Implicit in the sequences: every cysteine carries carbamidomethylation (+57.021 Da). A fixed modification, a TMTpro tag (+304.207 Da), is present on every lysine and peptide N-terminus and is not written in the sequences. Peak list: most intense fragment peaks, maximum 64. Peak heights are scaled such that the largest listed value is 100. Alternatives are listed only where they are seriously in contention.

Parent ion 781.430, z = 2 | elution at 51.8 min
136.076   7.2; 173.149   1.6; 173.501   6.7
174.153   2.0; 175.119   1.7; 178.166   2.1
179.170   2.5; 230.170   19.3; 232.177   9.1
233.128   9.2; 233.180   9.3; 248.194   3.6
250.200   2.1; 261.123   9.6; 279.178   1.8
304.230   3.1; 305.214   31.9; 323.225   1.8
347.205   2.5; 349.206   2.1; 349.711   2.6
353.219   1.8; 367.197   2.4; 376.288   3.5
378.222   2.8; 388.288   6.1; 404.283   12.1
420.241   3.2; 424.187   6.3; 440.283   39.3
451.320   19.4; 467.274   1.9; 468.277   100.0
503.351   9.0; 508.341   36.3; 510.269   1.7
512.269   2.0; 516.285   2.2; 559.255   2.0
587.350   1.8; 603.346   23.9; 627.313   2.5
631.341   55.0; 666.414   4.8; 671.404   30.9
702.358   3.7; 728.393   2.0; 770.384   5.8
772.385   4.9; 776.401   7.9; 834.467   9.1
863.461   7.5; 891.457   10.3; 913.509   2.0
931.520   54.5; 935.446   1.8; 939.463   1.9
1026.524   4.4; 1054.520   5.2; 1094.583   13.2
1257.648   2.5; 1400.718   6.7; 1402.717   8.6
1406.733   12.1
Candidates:
1. YYPYYGK | 0.99
Chemical formula: C65[13C]14H110N10[15N]4O18
Theoretical neutral mass: 1560.8474 Da
Neutral mass: 1560.845 Da
Interpreted peaks:
mz,ion
136.076,Imm-Y
233.128,int YP-CO
261.123,int YP
305.214,tag ion
424.187,int YPY
440.283,a1
451.320,y1
468.277,b1
508.341,y2
603.346,a2
631.341,b2
671.404,y3
728.393,b3
834.467,y4
863.461,a4
891.457,b4
931.520,y5
1026.524,a5
1054.520,b5
1094.583,y6

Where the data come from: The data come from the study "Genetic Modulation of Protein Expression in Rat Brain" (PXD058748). This one is from Rattus norvegicus. Conditions of this sample: material: whole brain. Digestion protease: trypsin. Precursors were fragmented using HCD; instrument: Orbitrap Fusion.